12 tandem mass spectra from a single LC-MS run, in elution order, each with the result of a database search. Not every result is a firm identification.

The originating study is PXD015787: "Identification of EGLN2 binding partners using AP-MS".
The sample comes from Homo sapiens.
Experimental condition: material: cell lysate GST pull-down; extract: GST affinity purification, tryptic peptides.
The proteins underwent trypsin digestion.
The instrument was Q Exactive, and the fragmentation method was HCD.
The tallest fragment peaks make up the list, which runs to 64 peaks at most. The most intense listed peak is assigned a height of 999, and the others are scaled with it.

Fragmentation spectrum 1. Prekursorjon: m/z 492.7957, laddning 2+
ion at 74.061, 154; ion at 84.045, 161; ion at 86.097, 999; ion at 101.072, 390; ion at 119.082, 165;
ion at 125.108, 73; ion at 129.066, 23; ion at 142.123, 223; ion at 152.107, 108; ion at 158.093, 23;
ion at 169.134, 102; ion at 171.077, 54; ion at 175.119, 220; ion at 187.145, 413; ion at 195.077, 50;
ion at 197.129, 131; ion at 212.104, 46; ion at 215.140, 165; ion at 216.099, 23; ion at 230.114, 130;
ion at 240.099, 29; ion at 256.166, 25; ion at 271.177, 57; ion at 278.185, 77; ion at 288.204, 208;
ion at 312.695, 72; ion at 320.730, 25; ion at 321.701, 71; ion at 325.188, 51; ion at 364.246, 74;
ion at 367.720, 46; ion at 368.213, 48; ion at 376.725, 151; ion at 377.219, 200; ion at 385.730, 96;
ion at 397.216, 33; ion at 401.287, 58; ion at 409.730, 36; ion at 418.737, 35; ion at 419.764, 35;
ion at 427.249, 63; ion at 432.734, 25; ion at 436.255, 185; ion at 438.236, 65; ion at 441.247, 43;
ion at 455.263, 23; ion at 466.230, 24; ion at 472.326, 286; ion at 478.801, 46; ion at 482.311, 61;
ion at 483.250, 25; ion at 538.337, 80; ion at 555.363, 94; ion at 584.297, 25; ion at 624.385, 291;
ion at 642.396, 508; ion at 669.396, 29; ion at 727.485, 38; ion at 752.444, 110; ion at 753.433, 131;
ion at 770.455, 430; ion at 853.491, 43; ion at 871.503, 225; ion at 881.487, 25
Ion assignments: immonium E-H2O (84.045) | immonium L/I (86.097) | immonium Q (101.072) | y1-NH3 (158.093) | y1 (175.119) | b2 (256.166) | y2-NH3 (271.177) | y2 (288.204) | b4-NH3 (438.236) | b4 (455.263)
Sequences that fit: {"[+43.0058]-VIAQLEIR": "very weak", "AALPKTDIR": "very weak"}

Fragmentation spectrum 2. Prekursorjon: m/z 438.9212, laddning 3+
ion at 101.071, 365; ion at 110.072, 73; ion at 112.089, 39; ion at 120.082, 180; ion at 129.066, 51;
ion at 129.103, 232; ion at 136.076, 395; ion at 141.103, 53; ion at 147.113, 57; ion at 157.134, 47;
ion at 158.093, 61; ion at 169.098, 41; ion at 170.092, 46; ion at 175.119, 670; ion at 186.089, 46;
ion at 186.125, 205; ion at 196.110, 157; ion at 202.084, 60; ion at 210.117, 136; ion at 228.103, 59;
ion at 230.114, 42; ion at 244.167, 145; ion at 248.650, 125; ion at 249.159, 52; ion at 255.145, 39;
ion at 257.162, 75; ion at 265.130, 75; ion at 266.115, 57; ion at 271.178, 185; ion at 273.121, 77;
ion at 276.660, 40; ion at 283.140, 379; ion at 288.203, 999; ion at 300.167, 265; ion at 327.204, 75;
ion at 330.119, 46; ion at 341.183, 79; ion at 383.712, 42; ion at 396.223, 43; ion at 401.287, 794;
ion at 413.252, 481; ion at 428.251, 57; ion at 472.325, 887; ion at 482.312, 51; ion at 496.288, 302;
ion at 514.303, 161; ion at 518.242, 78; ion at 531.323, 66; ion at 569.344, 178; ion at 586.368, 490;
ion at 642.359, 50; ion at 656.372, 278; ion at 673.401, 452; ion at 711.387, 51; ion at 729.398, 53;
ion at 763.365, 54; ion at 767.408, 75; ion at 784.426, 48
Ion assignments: immonium Q (101.071) | immonium R-NH3 (112.089) | y1-NH3 (158.093) | y1 (175.119) | int NA (186.089) | int SN (202.084) | int TQ (230.114) | b4-H2O²⁺ (248.650) | y2-NH3 (271.178) | int SNA (273.121) | b2-NH3 (283.140) | y2 (288.203) | b2 (300.167) | b3-NH3 (396.223) | y3 (401.287) | b3 (413.252) | y4 (472.325) | b4-H2O (496.288) | b4 (514.303) | y5-NH3 (569.344) | y5 (586.368) | b5 (642.359) | y6-NH3 (656.372) | y6 (673.401) | y7-NH3 (784.426)
Sequences that fit: {"[+57.0215]-NKITQSNAILR": "moderate", "NK[+57.0215]ITQSNAILR": "very weak"}

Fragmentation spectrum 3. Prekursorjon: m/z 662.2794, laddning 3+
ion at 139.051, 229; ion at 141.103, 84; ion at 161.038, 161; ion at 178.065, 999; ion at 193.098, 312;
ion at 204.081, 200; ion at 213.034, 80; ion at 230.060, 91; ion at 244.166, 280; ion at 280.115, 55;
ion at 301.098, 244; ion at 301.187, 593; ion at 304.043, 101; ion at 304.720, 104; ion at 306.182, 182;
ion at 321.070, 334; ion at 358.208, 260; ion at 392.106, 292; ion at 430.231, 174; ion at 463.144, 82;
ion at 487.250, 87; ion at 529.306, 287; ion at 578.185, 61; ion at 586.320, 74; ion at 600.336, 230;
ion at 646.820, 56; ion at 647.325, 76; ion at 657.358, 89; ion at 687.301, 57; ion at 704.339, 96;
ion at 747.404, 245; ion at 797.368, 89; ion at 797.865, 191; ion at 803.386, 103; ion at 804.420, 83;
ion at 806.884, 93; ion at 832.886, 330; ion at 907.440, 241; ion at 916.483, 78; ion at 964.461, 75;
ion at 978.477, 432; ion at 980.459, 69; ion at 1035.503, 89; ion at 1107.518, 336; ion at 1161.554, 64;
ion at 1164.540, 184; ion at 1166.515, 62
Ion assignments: y2 (244.166) | y3 (301.187) | b2 (321.070) | b3 (392.106) | y4 (430.231) | b4 (463.144) | y5 (529.306) | y6 (600.336) | y11²⁺ (646.820) | y11²⁺ isotope (647.325) | y12²⁺ (704.339) | y7 (747.404) | y14²⁺ (797.368) | y15²⁺ (832.886) | y8 (907.440) | y9 (978.477) | y10 (1107.518)
Sequences that fit: {"C[+57.0215]C[+57.0215]AADDK[+57.0215]EAC[+57.0215]FAVEGPK": "weak", "C[+57.0215]C[+57.0215]AADDKE[+57.0215]AC[+57.0215]FAVEGPK": "very weak"}

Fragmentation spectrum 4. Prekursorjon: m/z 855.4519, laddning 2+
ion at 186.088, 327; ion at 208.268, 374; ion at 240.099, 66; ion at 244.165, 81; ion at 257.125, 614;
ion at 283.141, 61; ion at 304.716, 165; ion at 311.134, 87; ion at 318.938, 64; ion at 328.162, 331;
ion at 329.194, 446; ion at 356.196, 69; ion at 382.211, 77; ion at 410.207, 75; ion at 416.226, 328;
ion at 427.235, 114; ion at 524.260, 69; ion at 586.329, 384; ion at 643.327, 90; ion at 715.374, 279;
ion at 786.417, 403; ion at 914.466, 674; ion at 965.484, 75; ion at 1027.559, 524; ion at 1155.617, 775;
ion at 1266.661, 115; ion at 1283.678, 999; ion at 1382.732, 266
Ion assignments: nothing assigned
Sequences that fit: no confident match

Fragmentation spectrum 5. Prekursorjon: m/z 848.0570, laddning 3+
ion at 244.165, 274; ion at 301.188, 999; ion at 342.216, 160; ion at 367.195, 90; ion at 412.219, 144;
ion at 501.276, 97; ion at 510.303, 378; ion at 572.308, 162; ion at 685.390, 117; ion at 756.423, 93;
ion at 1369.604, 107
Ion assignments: y2 (244.165) | b4 (342.216) | y3-H2O (412.219) | y4 (501.276) | b6 (510.303) | y5 (572.308) | y6 (685.390) | y7 (756.423) | b13 (1369.604)
Sequences that fit: {"KAAAPAPEEEMDEC[+57.0215]EQALAAE[+57.0215]PK": "very weak", "KAAAPAPEEEMDEC[+57.0215]EQALAAEPK[+57.0215]": "very weak"}

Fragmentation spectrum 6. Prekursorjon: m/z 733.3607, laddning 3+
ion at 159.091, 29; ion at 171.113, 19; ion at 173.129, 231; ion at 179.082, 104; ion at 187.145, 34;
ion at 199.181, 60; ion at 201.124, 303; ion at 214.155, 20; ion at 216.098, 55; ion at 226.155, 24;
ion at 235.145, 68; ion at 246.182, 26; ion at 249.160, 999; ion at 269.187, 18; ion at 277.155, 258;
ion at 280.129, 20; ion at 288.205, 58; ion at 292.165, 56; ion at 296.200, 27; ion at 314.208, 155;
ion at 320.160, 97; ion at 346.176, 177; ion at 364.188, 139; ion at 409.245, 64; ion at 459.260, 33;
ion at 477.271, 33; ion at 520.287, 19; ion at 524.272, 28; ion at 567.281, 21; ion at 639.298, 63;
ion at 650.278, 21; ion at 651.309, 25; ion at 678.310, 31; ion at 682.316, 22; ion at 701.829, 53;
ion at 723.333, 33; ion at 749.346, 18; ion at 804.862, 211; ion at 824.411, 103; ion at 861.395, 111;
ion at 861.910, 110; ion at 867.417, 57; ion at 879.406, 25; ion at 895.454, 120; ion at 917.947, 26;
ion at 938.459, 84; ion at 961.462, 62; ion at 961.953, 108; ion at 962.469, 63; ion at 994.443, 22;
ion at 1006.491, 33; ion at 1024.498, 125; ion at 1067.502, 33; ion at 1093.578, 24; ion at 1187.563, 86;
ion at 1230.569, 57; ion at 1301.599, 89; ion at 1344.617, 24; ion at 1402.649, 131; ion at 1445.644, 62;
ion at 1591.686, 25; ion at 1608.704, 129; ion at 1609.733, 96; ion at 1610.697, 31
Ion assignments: nothing assigned
Sequences that fit: no peptide assigned

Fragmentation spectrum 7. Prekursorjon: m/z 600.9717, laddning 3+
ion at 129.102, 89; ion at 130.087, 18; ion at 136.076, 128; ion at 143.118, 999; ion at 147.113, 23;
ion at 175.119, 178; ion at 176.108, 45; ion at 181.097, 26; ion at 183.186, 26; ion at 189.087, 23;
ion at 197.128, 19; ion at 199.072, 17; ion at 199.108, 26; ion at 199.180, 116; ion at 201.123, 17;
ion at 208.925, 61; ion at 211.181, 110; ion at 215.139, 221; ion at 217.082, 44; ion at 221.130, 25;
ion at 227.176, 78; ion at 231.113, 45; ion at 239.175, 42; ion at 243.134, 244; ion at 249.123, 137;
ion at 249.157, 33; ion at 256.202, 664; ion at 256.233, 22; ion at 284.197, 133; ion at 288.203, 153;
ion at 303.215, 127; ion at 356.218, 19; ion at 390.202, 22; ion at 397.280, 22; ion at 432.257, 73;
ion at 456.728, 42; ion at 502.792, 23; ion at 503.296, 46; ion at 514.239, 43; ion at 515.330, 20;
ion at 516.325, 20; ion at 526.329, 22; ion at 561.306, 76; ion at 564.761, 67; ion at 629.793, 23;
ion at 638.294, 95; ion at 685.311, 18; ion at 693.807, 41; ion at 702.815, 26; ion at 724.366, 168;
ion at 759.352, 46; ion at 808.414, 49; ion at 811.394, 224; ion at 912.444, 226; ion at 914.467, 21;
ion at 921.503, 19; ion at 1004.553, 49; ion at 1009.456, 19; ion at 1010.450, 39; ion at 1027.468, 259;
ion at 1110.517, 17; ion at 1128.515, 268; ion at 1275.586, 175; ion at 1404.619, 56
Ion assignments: immonium Y (136.076) | a1 (143.118) | y1 (175.119) | int TS (189.087) | int TD-H2O (199.072) | int LL-CO (199.180) | int LE-CO (215.139) | int TD (217.082) | int FT-CO (221.130) | int LL (227.176) | int FT-H2O (231.113) | int LE (243.134) | int FT (249.123) | a2 (256.202) | b2 (284.197) | y2 (303.215) | int LLE (356.218) | int LEF (390.202) | b3 (397.280) | y3 (432.257) | y7²⁺ (456.728) | y8²⁺ (514.239) | b4 (526.329) | y4 (561.306) | y9²⁺ (564.761) | y10²⁺ (638.294) | y11-H2O²⁺ (693.807) | y11²⁺ (702.815) | y5 (724.366) | y12²⁺ (759.352) | y6 (811.394) | y7 (912.444) | y8-H2O (1009.456) | y8-NH3 (1010.450) | y8 (1027.468) | y9-H2O (1110.517) | y9 (1128.515) | y10 (1275.586) | y11 (1404.619)
Sequences that fit: {"[+57.0215]-LLLEFTDTSYEEKR": "moderate"}

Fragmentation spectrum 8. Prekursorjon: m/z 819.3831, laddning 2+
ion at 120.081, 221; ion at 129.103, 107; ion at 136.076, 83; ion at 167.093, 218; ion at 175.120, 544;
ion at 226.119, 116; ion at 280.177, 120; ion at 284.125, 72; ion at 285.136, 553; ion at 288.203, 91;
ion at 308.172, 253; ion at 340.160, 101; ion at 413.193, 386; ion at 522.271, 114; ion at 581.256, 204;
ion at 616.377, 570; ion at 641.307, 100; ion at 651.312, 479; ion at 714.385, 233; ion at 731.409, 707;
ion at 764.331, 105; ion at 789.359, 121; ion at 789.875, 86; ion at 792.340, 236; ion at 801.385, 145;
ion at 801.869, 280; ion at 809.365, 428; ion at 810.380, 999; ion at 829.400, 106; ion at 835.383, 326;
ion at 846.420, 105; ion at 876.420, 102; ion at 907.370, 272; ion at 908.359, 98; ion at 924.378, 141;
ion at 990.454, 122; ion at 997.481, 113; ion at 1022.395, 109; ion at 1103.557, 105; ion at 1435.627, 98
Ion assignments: nothing assigned
Sequences that fit: no confident match

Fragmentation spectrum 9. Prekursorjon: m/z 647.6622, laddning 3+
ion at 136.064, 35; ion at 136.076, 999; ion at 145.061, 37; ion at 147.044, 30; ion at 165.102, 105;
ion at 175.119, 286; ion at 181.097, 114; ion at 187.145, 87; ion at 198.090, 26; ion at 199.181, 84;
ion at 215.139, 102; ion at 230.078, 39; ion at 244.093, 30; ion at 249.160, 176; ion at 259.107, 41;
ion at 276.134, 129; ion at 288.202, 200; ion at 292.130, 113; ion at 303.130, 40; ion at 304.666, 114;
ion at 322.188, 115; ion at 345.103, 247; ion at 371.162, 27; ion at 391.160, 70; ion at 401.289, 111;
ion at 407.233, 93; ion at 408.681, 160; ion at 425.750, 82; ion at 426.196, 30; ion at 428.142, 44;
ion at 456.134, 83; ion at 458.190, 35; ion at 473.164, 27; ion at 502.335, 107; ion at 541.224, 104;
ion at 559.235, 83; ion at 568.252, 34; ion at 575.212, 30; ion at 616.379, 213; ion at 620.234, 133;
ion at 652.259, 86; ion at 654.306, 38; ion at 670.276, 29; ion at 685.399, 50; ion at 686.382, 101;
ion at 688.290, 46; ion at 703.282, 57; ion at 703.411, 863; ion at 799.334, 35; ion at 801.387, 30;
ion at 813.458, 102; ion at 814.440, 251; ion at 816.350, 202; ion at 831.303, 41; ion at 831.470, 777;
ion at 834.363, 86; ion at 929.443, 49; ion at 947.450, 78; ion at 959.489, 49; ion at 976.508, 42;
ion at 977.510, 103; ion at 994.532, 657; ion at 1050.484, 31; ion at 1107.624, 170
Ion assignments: immonium Y (136.076) | y1 (175.119) | int LT-CO (187.145) | int LT (215.139) | int GD[+57.0215] (230.078) | int QD (244.093) | b2-NH3 (259.107) | b2 (276.134) | y2 (288.202) | int YQ (292.130) | int SNT (303.130) | int DGD[+57.0215] (345.103) | b3 (391.160) | y3 (401.289) | y7-H2O²⁺ (407.233) | int DGD[+57.0215]L (458.190) | int QDGD[+57.0215] (473.164) | y4 (502.335) | y5 (616.379) | b5 (620.234) | y6-H2O (685.399) | y6-NH3 (686.382) | y6 (703.411) | y7-H2O (813.458) | y7-NH3 (814.440) | b7-H2O (816.350) | y7 (831.470) | b7 (834.363) | b8-H2O (929.443) | b8 (947.450) | y8-NH3 (977.510) | y8 (994.532) | y9 (1107.624)
Sequences that fit: {"FQDGD[+57.0215]LTLYQSNTILR": "moderate", "FQD[+57.0215]GDLTLYQSNTILR": "very weak"}

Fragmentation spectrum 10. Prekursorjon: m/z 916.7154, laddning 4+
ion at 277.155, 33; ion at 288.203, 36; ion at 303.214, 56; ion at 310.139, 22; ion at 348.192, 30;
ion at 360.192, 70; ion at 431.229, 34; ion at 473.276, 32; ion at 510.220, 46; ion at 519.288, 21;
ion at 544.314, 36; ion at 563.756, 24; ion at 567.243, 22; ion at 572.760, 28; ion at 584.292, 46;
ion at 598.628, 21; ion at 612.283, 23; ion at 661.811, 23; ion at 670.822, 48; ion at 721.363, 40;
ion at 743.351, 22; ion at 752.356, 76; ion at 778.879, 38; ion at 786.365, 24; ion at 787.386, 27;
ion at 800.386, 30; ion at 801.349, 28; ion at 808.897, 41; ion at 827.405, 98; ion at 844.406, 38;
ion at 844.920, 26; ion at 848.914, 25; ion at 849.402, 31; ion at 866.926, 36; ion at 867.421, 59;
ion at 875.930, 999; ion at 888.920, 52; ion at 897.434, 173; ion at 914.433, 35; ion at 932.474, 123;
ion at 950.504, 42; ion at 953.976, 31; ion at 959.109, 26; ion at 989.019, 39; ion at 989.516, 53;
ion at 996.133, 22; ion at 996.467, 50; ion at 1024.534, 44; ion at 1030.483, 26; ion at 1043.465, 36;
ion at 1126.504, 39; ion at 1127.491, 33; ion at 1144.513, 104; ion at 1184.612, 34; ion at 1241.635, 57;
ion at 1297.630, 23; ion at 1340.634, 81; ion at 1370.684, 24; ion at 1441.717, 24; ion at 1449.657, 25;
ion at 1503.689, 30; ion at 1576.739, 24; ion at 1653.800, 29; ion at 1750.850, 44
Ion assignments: int YL (277.155) | y2 (303.214) | int PPD (310.139) | int YLA (348.192) | int PVY (360.192) | b4 (431.229) | int PVYL (473.276) | int PPDAE (510.220) | y4 (519.288) | int PVYLA (544.314) | b11-H2O²⁺ (563.756) | int PPDAEG (567.243) | b11²⁺ (572.760) | y16³⁺ (584.292) | b12-H2O²⁺ (612.283) | b13-H2O²⁺ (661.811) | b13²⁺ (670.822) | y13²⁺ (721.363) | b14-H2O²⁺ (743.351) | b14²⁺ (752.356) | y14²⁺ (778.879) | b7 (786.365) | b15-NH3²⁺ (800.386) | b15²⁺ (808.897) | y15²⁺ (827.405) | b16²⁺ (844.406) | y16-H2O²⁺ (866.926) | y16-NH3²⁺ (867.421) | y16²⁺ (875.930) | b9 (914.433) | y17²⁺ (932.474) | y8 (950.504) | y18²⁺ (989.019) | y18²⁺ isotope (989.516) | y19²⁺ (1024.534) | b10 (1043.465) | b11-H2O (1126.504) | b11-NH3 (1127.491) | b11 (1144.513) | y10 (1184.612) | y11 (1241.635) | b13 (1340.634) | y12 (1370.684) | y13 (1441.717) | b14 (1503.689) | y15 (1653.800) | y16 (1750.850)
Sequences that fit: {"[+43.0058]-ATKSPEEGAETPVYLALLPPDAEGPHGQFVSEKR": "weak"}

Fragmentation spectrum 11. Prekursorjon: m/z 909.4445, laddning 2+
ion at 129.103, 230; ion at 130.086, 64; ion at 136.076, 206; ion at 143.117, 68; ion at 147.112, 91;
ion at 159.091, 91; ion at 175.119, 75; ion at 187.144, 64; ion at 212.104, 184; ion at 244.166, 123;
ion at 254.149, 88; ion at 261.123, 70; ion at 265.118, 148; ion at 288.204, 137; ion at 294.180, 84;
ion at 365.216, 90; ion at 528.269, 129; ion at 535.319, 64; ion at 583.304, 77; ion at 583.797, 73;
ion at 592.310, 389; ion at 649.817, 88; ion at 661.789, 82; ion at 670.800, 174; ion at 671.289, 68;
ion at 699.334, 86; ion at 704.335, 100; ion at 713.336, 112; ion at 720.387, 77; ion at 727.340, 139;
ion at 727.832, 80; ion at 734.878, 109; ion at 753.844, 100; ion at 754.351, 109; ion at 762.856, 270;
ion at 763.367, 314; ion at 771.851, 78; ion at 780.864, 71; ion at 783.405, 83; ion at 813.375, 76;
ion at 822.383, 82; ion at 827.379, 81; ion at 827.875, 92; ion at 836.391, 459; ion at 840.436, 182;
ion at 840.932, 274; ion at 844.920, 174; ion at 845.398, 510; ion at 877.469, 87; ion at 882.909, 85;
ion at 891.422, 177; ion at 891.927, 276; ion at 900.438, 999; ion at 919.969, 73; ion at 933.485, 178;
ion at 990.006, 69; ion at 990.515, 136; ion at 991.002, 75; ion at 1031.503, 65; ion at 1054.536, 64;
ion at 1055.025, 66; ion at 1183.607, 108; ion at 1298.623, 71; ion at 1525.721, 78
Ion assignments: nothing assigned
Sequences that fit: not identified

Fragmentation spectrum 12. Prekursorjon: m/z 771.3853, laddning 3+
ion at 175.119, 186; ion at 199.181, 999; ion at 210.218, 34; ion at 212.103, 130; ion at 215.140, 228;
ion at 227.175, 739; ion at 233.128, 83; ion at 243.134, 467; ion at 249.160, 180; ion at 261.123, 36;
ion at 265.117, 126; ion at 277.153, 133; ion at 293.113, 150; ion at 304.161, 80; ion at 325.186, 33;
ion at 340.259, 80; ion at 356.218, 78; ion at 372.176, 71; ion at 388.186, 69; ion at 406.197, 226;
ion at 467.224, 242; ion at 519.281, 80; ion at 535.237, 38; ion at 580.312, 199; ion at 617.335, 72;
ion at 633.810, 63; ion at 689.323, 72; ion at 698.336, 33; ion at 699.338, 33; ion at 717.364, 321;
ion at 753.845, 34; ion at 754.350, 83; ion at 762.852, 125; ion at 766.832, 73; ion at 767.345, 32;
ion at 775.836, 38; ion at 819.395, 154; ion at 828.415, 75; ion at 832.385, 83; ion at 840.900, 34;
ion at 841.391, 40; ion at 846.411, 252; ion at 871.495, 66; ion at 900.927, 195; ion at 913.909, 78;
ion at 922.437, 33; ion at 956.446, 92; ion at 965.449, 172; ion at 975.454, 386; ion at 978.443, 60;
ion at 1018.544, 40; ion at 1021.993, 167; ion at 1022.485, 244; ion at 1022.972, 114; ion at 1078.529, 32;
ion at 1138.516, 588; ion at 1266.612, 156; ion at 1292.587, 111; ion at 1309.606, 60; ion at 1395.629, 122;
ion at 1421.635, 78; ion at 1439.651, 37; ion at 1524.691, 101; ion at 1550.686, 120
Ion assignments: nothing assigned
Sequences that fit: unidentified